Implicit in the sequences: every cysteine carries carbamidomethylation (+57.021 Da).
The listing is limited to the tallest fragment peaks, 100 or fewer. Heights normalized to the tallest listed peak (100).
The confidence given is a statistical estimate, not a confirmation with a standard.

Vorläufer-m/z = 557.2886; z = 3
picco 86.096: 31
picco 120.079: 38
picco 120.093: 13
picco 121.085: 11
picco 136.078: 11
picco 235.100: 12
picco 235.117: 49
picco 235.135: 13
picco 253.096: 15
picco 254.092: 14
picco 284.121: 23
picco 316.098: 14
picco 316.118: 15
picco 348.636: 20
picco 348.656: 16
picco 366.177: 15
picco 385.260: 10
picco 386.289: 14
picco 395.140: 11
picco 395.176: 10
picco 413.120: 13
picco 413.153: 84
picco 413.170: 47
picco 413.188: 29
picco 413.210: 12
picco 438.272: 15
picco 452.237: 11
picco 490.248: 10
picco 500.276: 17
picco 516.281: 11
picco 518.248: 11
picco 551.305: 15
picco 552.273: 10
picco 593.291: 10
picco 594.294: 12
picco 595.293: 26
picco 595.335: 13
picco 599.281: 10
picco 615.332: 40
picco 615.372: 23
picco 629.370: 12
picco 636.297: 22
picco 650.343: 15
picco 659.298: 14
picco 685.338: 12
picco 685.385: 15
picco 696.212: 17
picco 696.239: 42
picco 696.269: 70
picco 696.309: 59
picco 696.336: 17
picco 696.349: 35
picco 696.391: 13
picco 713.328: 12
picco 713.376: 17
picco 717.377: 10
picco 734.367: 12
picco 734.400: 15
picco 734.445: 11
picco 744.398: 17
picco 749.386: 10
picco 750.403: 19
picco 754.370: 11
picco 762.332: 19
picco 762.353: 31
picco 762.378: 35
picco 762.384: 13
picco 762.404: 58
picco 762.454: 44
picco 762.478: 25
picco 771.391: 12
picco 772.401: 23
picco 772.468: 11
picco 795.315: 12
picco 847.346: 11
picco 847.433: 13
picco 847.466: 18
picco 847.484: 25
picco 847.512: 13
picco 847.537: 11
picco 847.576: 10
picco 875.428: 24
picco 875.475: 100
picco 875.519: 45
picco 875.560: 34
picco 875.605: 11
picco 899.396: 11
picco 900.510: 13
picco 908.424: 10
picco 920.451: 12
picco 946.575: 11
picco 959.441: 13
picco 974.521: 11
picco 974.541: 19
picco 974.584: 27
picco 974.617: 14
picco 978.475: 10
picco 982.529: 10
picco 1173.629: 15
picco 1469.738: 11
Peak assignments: 696.309 = y5+; 348.656 = y5++; 518.248 = b5+; 875.475 = b8+ +LPF; 974.541 = b9+ +V; 734.367 = y12-H2O++; 847.484 = a8+; 86.096 = imm(L/I); 120.079 = imm(F); 136.078 = imm(Y)
Candidate: SPIGYLPFVEICM[Oxidation]K
Confidence: 0.45
Alternative assignments: HDM[Oxidation]LTRQVDHVFR 0.05
The fragments do not clearly separate these candidates.
Observed mass: 1668.844 Da

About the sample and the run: HEK293T lysate in PTS buffer, TrypN digestion, SDB StageTip desalting; SCX HPLC (BioIEX) KCl gradient at pH 2.6, 1-min fractions; C18 nanoLC-MS/MS on Orbitrap Fusion Lumos, HCD top10. Sample details: run type: fraction series; organism: Homo sapiens; strain: HEK293T; material: cells; extract: TrypN digest, SCX salt gradient fractionation; fraction: SCX fraction 30. Proteolytic enzyme: trypsin. The spectra were recorded on Orbitrap Fusion Lumos.